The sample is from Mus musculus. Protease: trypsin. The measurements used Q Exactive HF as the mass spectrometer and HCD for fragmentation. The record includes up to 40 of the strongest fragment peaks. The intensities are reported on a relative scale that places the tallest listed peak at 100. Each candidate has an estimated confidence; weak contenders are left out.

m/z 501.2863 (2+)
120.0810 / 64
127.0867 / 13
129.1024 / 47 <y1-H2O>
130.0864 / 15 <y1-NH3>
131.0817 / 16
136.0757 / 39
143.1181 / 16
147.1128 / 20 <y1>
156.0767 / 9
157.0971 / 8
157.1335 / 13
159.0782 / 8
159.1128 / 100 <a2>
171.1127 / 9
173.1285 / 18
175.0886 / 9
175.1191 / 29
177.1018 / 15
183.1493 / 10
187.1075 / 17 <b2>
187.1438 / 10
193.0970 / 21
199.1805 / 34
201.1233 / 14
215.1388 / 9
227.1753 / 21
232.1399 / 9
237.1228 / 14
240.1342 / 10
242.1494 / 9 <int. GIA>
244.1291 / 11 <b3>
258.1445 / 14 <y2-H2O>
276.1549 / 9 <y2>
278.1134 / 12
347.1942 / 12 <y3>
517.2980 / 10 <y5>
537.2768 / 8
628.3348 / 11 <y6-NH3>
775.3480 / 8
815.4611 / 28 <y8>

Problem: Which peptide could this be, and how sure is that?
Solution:
1. SVGLQGIAEK, very high

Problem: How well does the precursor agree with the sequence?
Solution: That is an error of +2.7 ppm, since the calculated m/z is 501.2849.

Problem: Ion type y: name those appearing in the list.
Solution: y1, y2, y3, y5 and y8.